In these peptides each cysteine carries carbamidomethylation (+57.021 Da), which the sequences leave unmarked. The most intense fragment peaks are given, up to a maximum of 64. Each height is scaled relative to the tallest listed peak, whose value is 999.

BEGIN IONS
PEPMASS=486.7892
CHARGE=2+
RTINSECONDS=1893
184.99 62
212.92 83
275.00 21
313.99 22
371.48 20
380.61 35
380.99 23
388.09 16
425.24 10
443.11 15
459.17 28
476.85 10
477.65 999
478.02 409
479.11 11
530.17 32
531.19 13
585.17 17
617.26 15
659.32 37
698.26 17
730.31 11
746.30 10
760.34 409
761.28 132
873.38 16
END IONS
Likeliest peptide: VLTEAAIAGK (99%)
Mods: none
Molecular formula: C43H77N11O14
Theoretical neutral mass: 971.5651 Da
Intensity explained: 78%
Backbone bonds with an ion: 6 of 9
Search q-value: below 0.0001
Measured neutral mass: 971.564 Da
Order not shown by the fragments: V1-L2, A8-K10
Peaks accounted for:
- p-H2O++, 477.65
- y8, 760.34
- y8 isotope, 761.28
- b2, 212.92
- a2, 184.99
- y7, 659.32
- y8++, 380.61
- y6, 530.17
- y5, 459.17
- b3, 313.99
- y3, 275.00
- b6, 585.17
- b7, 698.26
- y4, 388.09
- b4, 443.11
- y6 isotope, 531.19

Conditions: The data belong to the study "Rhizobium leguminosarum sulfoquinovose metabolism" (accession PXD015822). The origin of the sample is Rhizobium cf. leguminosarum. The study examines how Rhizobium leguminosarum metabolises sulfoquinovose by comparing whole-cell proteomes of cultures grown with and without sulfoquinovose. Five biological replicates per growth condition were analysed by label-free quantification. Sample details: material: whole cell lysate; treatment: sulfoquinovose. Enzyme used for proteolysis: trypsin. The spectra come from LTQ Orbitrap Elite, and fragmentation was by CID. The fragment scans are low resolution (about ±0.5 m/z).